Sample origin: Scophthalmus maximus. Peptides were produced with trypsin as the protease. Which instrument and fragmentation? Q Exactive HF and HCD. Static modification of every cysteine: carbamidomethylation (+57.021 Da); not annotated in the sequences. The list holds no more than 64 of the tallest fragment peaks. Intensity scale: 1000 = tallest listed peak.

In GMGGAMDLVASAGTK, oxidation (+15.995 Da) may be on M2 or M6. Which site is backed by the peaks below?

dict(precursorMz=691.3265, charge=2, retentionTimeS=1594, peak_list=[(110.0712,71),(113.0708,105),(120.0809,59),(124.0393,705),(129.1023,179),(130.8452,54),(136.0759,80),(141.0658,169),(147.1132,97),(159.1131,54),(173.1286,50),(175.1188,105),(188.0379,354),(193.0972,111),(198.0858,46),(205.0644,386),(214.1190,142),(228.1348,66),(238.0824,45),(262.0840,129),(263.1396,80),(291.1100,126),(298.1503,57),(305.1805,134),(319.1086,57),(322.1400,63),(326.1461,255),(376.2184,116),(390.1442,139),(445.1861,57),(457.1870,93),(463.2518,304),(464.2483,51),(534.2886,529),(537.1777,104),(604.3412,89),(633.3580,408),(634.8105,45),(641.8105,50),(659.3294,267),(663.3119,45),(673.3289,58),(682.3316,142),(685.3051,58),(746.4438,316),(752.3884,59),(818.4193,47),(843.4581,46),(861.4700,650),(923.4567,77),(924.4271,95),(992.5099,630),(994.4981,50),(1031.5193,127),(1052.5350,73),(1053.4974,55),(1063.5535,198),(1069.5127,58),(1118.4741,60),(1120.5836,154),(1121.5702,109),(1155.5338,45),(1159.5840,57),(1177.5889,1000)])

The fragment evidence, b2 at 205.0644, y10 at 992.5099 and y13 at 1177.5889, agrees with M2 but not with M6. The site is M2, and the peptide is written GM(ox)GGAMDLVASAGTK.

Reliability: 99%
Ions assigned: 147.1132 [y1]; 305.1805 [y3]; 376.2184 [y4]; 463.2518 [y5]; 534.2886 [y6]; 633.3580 [y7]; 746.4438 [y8]; 861.4700 [y9]; 992.5099 [y10]; 1063.5535 [y11]; 1177.5889 [y13]; 205.0644 [b2]; 262.0840 [b3]; 319.1086 [b4]; 390.1442 [b5]; 129.1023 [y1-H2O]; 843.4581 [y9-H2O]; 1159.5840 [y13-H2O]; 141.0658 [b2-CH4SO]; 198.0858 [b3-CH4SO]; 326.1461 [b5-CH4SO]; 457.1870 [b6-CH4SO]; 291.1100 [a4]; 659.3294 [parent-CH4SO(2+)]